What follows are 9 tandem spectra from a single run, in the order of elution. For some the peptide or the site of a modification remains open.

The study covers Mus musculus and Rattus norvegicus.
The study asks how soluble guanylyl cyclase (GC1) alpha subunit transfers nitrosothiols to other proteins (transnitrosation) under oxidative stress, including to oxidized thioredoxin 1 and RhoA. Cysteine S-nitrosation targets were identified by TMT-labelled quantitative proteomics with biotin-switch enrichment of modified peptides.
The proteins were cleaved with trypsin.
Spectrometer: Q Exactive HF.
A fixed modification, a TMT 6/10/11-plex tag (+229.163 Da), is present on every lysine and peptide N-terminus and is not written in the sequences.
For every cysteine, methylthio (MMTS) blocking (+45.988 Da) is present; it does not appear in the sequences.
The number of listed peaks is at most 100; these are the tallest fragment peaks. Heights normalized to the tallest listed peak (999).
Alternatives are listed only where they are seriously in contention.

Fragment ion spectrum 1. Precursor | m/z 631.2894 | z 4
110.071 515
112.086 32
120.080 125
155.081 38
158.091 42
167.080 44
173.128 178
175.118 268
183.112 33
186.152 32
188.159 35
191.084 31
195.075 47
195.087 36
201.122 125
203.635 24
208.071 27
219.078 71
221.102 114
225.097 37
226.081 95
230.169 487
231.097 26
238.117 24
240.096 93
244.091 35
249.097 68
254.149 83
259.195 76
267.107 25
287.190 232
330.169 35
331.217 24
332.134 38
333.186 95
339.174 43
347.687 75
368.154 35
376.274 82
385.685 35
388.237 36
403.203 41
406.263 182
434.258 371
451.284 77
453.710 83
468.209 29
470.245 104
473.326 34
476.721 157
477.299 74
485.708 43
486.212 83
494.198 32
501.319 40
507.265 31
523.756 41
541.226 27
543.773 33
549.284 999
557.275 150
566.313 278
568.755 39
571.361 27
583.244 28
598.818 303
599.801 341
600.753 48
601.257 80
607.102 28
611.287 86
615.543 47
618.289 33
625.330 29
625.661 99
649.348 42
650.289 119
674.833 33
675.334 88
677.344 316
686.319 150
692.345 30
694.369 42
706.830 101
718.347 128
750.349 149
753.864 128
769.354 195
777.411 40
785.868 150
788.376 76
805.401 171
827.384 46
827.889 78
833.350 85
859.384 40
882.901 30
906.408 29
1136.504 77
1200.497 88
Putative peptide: GFDQQM[Oxidation]ASLVTEHM[Oxidation]ESHGTR (prob. 90%)
Calculated monoisotopic mass: 2521.1529 Da
Assigned peaks:
b3: 549.28
imm. H: 110.07
intact tag: 230.17
b2: 434.26
b4: 677.34
y1: 175.12
b1: 287.19
y7-CH4SO: 769.35
a2: 406.26
int. SL-CO: 173.13
b5: 805.40
y6: 686.32
y14^2: 785.87
y5: 557.28
y13^2: 750.35
y14-CH4SO^2: 753.86
y13-CH4SO^2: 718.35
imm. F: 120.08
int. SL: 201.12
y11^2: 650.29
y4: 470.25
y12^2: 706.83
y3: 333.19
y10: 1200.50
y7: 833.35
y8-CH4SO^2: 453.71
y15-CH4SO^2+i: 827.89
y10-CH4SO: 1136.50
a1: 259.20
b5-NH3: 788.38
int. M[Oxidation]A: 219.08
int. EH-H2O: 249.10
y10^2: 600.75
y15-CH4SO^2: 827.38
y8^2: 485.71
y1-NH3: 158.09
a4: 649.35
y15^2: 859.38
a5: 777.41
y10-CH4SO^2: 568.76
int. SH: 225.10
int. HG: 195.09
int. DQ: 244.09
int. TEH: 368.15
int. SL-H2O: 183.11
y11-CH4SO^2: 618.29
y12-CH4SO^2: 674.83
imm. R-NH3: 112.09
int. M[Oxidation]A-CO: 191.08
y8-CH4SO: 906.41
y9-H2O^2: 541.23
int. TE: 231.10
int. EH: 267.11

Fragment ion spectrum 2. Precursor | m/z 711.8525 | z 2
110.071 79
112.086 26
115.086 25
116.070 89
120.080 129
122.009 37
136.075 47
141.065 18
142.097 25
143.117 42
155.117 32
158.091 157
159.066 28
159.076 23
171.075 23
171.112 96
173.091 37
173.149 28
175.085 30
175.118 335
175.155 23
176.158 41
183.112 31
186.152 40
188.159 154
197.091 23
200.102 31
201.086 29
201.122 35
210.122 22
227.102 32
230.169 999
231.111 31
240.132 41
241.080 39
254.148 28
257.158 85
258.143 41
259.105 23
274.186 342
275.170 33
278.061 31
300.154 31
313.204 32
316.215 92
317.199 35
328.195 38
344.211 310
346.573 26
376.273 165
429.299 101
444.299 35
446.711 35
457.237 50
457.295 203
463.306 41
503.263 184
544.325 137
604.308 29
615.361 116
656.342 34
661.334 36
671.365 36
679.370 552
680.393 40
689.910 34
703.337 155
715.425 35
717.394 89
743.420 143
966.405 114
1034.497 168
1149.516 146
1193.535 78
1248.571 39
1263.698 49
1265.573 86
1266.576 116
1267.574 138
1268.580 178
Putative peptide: NLSAQCQEVR (prob. 99%)
Calculated monoisotopic mass: 1421.6958 Da
Assigned peaks:
intact tag: 230.17
y2: 274.19
y1: 175.12
b1: 344.21
b2: 457.30
y1-NH3: 158.09
p-NH3^2: 703.34
b8: 1149.52
b5: 743.42
b3: 544.33
b4: 615.36
y8: 966.41
a2: 429.30
a1: 316.22
y2-NH3: 257.16
a5: 715.43
imm. R-NH3: 112.09

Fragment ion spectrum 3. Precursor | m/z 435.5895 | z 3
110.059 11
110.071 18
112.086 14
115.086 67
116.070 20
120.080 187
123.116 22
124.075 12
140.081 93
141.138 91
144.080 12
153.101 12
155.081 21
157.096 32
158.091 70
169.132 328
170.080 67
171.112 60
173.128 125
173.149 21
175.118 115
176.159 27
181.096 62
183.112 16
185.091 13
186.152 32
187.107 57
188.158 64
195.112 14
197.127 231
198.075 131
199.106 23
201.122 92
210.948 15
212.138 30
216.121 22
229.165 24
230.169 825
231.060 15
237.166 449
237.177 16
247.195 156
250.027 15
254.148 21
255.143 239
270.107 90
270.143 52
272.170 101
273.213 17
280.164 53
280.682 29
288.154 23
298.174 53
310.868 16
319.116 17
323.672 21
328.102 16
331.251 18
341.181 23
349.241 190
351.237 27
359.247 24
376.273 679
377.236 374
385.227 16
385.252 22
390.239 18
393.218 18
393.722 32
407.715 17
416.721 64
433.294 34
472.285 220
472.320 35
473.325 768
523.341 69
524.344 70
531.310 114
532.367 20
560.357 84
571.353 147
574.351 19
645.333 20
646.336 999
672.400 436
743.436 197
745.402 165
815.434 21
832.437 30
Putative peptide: FPGDVSPK (prob. 99%)
Calculated monoisotopic mass: 1303.7542 Da
Assigned peaks:
b4: 646.34
intact tag: 230.17
y2: 473.33
y1: 376.27
y2^2: 237.17
b1: 377.24
a1: 349.24
imm. F: 120.08
b5: 745.40
b3: 531.31
y3-NH3^2: 272.17
int. PGD: 270.11
y3: 560.36
int. VS: 187.11
int. SP-CO: 157.10
b6: 832.44
y3^2: 280.68
y1-NH3: 359.25
int. PG: 155.08
int. SP: 185.09

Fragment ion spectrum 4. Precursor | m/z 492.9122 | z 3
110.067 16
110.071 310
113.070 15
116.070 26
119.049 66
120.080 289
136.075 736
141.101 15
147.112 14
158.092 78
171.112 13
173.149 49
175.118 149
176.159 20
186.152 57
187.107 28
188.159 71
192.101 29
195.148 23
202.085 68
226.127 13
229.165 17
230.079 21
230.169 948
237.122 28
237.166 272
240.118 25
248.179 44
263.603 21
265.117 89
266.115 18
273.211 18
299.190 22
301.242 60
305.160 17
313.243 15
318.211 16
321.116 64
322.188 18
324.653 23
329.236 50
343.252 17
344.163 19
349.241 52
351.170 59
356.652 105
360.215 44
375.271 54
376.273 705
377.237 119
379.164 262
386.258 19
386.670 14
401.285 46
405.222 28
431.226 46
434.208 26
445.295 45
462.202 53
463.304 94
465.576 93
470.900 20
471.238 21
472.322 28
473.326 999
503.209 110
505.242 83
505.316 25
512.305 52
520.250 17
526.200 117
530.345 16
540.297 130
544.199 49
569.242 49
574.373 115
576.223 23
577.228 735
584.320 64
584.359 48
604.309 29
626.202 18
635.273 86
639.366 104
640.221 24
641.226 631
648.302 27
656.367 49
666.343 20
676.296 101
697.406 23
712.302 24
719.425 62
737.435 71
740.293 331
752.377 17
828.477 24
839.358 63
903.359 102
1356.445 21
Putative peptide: CM[Oxidation]DVYTPK (prob. 99%)
Calculated monoisotopic mass: 1475.7228 Da
Assigned peaks:
y2: 473.33
intact tag: 230.17
imm. Y: 136.08
b3-CH4SO: 577.23
y1: 376.27
b3: 641.23
b4: 740.29
y2^2: 237.17
b1: 379.16
b2: 526.20
y3: 574.37
b5: 903.36
b4-CH4SO: 676.30
int. YT: 265.12
y4: 737.44
b5-CH4SO: 839.36
y4-H2O: 719.43
a1: 351.17
b2-CH4SO: 462.20
y4-H2O^2: 360.22
int. YT-CO: 237.12
a4: 712.30

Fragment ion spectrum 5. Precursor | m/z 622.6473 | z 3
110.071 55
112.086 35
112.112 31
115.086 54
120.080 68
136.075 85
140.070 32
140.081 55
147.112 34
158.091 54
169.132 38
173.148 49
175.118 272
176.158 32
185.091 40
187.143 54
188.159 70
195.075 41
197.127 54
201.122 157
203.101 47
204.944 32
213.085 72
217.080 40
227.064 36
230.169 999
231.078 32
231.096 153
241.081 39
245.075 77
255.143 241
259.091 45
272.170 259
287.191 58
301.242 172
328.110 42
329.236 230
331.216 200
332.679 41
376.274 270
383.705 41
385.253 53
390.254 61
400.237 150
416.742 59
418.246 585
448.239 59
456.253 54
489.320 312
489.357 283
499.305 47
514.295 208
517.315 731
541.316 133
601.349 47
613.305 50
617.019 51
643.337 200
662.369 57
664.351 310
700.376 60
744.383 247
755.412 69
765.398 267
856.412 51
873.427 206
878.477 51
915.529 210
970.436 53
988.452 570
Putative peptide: TSVM[Oxidation]TLDETEELPR (prob. 99%)
Calculated monoisotopic mass: 1864.9291 Da
Assigned peaks:
intact tag: 230.17
b3: 517.32
b2: 418.25
y8: 988.45
a3: 489.32
b4: 664.35
y1: 175.12
b5: 765.40
y2: 272.17
y6: 744.38
y2-NH3: 255.14
y4: 514.30
y7: 873.43
b1: 331.22
y5: 643.34
int. ET: 231.10
b2-H2O: 400.24
int. DE: 245.08
int. ET-H2O: 213.09
a2: 390.25
y1-NH3: 158.09
y3: 385.25
y8-H2O: 970.44
b6: 878.48
int. ET-CO: 203.10
b3-H2O: 499.31
int. EE: 259.09
int. DE-CO: 217.08
int. EE-H2O: 241.08
int. DE-H2O: 227.06
imm. R-NH3: 112.09

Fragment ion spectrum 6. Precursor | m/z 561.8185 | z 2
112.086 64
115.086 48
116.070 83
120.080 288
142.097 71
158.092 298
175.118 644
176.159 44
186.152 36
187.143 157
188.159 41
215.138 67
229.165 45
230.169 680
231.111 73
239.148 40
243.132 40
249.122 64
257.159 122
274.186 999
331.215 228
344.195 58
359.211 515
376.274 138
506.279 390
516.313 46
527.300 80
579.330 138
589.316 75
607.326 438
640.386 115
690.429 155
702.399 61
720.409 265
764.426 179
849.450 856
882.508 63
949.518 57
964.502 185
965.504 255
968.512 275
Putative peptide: EFTLEVR (prob. 99%)
Calculated monoisotopic mass: 1121.6284 Da
Assigned peaks:
y2: 274.19
b5: 849.45
intact tag: 230.17
y1: 175.12
b1: 359.21
b3: 607.33
b2: 506.28
y1-NH3: 158.09
imm. F: 120.08
b4: 720.41
a1: 331.22
y6: 764.43
int. TL-CO: 187.14
a3: 579.33
y2-NH3: 257.16
b3-H2O: 589.32
int. FT-H2O: 231.11
int. TL: 215.14
imm. R-NH3: 112.09
int. FT: 249.12
b4-H2O: 702.40
y4: 516.31
int. LE: 243.13

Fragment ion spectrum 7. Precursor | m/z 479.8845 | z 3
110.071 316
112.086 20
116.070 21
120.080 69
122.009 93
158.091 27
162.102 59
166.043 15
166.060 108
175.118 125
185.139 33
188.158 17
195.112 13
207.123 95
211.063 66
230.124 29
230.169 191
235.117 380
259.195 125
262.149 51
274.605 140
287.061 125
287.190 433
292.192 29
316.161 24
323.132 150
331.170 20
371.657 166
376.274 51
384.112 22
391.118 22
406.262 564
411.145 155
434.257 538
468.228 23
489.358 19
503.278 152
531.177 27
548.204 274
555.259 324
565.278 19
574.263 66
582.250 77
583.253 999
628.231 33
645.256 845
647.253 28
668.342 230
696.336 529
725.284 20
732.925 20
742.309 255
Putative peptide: GFCLPPHCSR (prob. 99%)
Calculated monoisotopic mass: 1436.6388 Da
Assigned peaks:
b3: 583.25
y5: 645.26
a2: 406.26
b2: 434.26
b4: 696.34
b1: 287.19
int. PH: 235.12
a3: 555.26
imm. H: 110.07
y4: 548.20
y6: 742.31
a4: 668.34
intact tag: 230.17
y6^2: 371.66
y3: 411.15
y5^2: 323.13
y4^2: 274.61
y1: 175.12
a1: 259.20
int. HC: 287.06
int. PH-CO: 207.12
imm. F: 120.08
y2: 262.15
y5-NH3: 628.23
y1-NH3: 158.09
y4-NH3: 531.18
int. PHC: 384.11
y6-NH3: 725.28
imm. R-NH3: 112.09
int. PP: 195.11

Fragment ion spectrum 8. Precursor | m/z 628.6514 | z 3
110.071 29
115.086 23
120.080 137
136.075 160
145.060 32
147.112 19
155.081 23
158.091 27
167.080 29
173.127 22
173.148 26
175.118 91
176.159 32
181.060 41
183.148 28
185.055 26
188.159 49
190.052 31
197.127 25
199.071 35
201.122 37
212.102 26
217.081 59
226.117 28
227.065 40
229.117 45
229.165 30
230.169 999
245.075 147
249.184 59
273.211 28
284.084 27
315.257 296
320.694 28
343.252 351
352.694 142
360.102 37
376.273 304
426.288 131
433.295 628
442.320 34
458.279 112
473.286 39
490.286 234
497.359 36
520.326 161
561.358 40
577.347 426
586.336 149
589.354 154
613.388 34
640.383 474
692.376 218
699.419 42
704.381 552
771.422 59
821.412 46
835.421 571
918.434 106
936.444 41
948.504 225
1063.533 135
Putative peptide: IM[Oxidation]VDMLDEDGSGK (prob. 99%)
Calculated monoisotopic mass: 1882.9422 Da
Assigned peaks:
intact tag: 230.17
y2: 433.30
b5: 835.42
b4: 704.38
b4-CH4SO: 640.38
y4: 577.35
b1: 343.25
y1: 376.27
a1: 315.26
b2: 490.29
b6: 948.50
y5: 692.38
y3: 520.33
b3: 589.35
int. DE: 245.08
b7: 1063.53
b2-CH4SO: 426.29
y7-H2O: 918.43
b5-CH4SO: 771.42
int. DE-CO: 217.08
y6: 821.41
int. LD: 229.12
y7: 936.44
a3: 561.36
int. DE-H2O: 227.07
int. LD-CO: 201.12
int. DED: 360.10
int. GS: 145.06

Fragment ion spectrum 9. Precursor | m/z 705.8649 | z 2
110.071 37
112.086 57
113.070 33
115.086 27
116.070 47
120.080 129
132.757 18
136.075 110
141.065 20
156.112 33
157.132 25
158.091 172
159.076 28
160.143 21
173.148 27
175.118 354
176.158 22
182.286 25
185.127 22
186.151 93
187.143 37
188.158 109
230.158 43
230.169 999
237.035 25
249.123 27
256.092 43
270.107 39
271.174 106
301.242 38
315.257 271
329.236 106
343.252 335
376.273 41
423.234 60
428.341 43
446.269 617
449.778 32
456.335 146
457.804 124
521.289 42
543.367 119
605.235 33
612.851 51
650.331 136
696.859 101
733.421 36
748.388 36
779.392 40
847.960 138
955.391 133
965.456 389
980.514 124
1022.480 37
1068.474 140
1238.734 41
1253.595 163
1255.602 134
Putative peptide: LLSCSADGTLR (prob. 50%) or LLSCSADGTIR (prob. 50%)
I/L variants: identical fragment masses.
Assigned peaks under the best match:
intact tag: 230.17
y4: 446.27
b7: 965.46
y1: 175.12
b1: 343.25
a1: 315.26
y1-NH3: 158.09
b2: 456.34
y10: 1068.47
y9: 955.39
b3: 543.37
y2-NH3: 271.17
p-H2O^2: 696.86
imm. R-NH3: 112.09
a2: 428.34
b5: 779.39
b8: 1022.48
int. SA: 159.08
int. SC: 237.04
int. SA-H2O: 141.07